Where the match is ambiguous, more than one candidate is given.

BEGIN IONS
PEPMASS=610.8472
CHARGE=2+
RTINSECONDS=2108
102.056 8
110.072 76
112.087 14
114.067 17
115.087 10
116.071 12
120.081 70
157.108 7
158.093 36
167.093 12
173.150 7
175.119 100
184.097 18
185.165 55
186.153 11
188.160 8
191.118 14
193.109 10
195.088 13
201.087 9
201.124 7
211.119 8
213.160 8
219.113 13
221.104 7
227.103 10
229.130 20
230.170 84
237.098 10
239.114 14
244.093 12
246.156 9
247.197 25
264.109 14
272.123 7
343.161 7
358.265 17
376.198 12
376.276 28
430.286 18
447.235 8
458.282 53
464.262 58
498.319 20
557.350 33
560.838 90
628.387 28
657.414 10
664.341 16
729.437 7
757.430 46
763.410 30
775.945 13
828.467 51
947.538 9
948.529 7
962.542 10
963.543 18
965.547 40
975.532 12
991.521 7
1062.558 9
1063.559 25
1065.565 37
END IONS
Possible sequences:
1. [+229.1629]-K[+100.0160]VAEAFAR, probable, 90%
Molecular formula: C52[13C]4H90N13[15N]O16
Explained intensity: 52%
Backbone bonds with an ion: 7 of 7
Neutral mass: 1219.680 Da
Peak assignments: 175.119 y1, 230.170 intact tag, 120.081 F immonium, 464.262 y4, 458.282 b1, 828.467 b5, 757.430 b4, 158.093 y1-NH3, 557.350 b2, 763.410 y7, 628.387 b3, 229.130 y2-NH3, 430.286 a1, 664.341 y6, 112.087 R-NH3 immonium, 191.118 internal AF-CO, 219.113 internal AF, 975.532 b6, 376.198 y3-NH3, 947.538 a6, 201.087 internal AE, 246.156 y2, 102.056 E immonium, 447.235 y4-NH3, 157.108 y1-H2O, 729.437 a4, 272.123 internal AEA

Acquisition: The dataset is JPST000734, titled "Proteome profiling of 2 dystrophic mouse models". organism=Mus musculus. Sample details: strain: C57BL/6 background; material: tibialis anterior muscle; health: mixed: healthy and Duchenne muscular dystrophy models; multiplexed genotypes: wild type, mdx, mdx52 (3 mice each); fraction: IEF fraction 49. Proteins were digested with trypsin. Mass spectrometer Q Exactive, fragmentation HCD.